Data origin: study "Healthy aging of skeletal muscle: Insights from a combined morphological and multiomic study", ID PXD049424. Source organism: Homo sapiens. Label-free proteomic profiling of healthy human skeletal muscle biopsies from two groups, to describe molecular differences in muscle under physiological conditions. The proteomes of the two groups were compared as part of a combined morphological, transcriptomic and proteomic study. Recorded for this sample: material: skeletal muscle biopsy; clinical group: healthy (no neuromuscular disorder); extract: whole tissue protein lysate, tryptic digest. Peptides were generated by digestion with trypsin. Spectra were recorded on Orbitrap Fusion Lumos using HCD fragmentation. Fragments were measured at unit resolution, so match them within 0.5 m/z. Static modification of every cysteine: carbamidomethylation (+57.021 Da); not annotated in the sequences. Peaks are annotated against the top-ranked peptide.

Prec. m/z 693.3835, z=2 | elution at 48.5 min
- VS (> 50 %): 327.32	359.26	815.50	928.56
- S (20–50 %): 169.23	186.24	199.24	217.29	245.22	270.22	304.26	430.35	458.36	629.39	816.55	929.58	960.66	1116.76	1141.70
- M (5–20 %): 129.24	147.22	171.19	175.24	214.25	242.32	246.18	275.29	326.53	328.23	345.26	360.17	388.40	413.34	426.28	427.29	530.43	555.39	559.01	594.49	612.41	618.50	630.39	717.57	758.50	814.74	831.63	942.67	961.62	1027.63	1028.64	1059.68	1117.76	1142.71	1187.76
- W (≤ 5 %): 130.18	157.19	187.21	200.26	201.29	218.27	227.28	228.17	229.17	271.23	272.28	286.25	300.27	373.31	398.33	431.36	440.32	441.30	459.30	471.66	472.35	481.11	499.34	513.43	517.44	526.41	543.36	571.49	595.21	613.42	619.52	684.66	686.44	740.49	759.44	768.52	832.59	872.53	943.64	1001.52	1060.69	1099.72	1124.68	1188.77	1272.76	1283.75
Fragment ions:
147.22,y1 +K
275.29,y2 +K
388.40,y3 +L
517.44,y4 +E
618.50,y5 +T
717.57,y6 +V
359.26,y6^2
831.63,y7 +N
960.66,y8 +E
1059.68,y9 +V
530.43,y9^2
1116.76,y10 +G
559.01,y10^2
1187.76,y11 +A
594.49,y11^2
199.24,b2 +[Formyl]-GL
270.22,b3 +A
327.32,b4 +G
426.28,b5 +V
555.39,b6 +E
768.52,b8 +NV
129.24,y1-H2O
499.34,y4-H2O
942.67,y8-H2O
1099.72,y10-NH3
171.19,a2
242.32,a3
398.33,a5
740.49,a8
427.29,b5 isotope
619.52,y5 isotope
832.59,y7 isotope
961.62,y8 isotope
1060.69,y9 isotope
1117.76,y10 isotope
1188.77,y11 isotope
Best hit: [Formyl]-GLAGVENVTELKK
Match confidence: fairly confident, 90%
Formula: C60H104N16O21; Calculated mass: 1384.7562 Da; Intensity explained: 38%; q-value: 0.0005; Stretches of unproven order: G1-L2